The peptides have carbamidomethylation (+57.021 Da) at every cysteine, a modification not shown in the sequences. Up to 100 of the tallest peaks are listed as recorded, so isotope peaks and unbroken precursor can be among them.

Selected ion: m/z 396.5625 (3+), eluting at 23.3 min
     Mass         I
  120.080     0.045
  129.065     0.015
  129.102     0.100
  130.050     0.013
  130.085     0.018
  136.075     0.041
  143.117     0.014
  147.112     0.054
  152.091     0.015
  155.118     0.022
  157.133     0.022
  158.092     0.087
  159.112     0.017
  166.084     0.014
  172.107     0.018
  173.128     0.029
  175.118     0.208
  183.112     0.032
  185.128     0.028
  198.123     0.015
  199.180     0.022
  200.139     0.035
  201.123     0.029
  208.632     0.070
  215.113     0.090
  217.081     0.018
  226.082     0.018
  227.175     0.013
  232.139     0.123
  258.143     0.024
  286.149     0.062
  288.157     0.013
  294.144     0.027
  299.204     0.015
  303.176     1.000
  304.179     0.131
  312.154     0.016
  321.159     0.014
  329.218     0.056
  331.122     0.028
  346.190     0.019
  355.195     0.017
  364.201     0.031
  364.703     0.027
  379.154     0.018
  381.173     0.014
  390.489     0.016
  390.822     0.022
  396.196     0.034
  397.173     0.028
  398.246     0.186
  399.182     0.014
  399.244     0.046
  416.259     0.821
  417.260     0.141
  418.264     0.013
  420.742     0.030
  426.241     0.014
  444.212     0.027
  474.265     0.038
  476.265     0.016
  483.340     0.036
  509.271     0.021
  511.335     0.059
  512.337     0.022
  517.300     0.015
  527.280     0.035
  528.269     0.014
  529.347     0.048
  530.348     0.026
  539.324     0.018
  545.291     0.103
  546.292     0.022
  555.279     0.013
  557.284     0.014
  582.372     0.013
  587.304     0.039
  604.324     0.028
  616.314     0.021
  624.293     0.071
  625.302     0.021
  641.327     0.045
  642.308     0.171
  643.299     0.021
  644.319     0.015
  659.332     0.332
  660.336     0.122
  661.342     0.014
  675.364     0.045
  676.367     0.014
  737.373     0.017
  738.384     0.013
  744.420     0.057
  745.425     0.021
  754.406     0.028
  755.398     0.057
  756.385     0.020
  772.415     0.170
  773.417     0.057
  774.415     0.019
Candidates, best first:
- KSLSENIIAGR (99%)
Mods: none
Molecular formula: C50H90N16O17
Calculated monoisotopic mass: 1186.6670 Da
Intensity explained: 75%
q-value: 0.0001
Protein match: Tetratricopeptide SHNi-TPR domain-containing protein (nasp-2, O17687)
Position in protein: 135-145
Protein's organism: Caenorhabditis elegans
Assignments: int AG = 129.07, y3 2+ = 152.09, int IA-CO = 157.13, y1-NH3 = 158.09, int SL-CO = 173.13, y1 = 175.12, int SL-H2O = 183.11, int IA = 185.13, b2-H2O = 198.12, int II-CO = 199.18, int SL = 201.12, y4 2+ = 208.63, y2-NH3 = 215.11, int SE = 217.08, int II = 227.18, y2 = 232.14, y3-NH3 = 286.15, y3 = 303.18, y3 13C = 304.18, b3 = 329.22, int SEN = 331.12, y4-H2O = 398.25, y4 = 416.26, y4 13C = 417.26, y4 13C2 = 418.26, b5-H2O = 527.28, b5-NH3 = 528.27, y5 = 529.35, y5 13C = 530.35, b5 = 545.29, b5 13C = 546.29, b6-H2O = 641.33, b6-NH3 = 642.31, b6 = 659.33, b6 13C = 660.34, b6 13C2 = 661.34, a7 = 744.42, a7 13C = 745.43, b7-H2O = 754.41, b7 = 772.42, b7 13C = 773.42, b7 13C2 = 774.42

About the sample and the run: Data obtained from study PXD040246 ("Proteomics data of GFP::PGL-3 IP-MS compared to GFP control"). The sample comes from Caenorhabditis elegans. The sample: material: embryos; treatment: heat stress (26 °C); extract: GFP-Trap immunoprecipitation. The protein sample was treated with trypsin for digestion. Measured on Orbitrap Exploris 480 (HCD).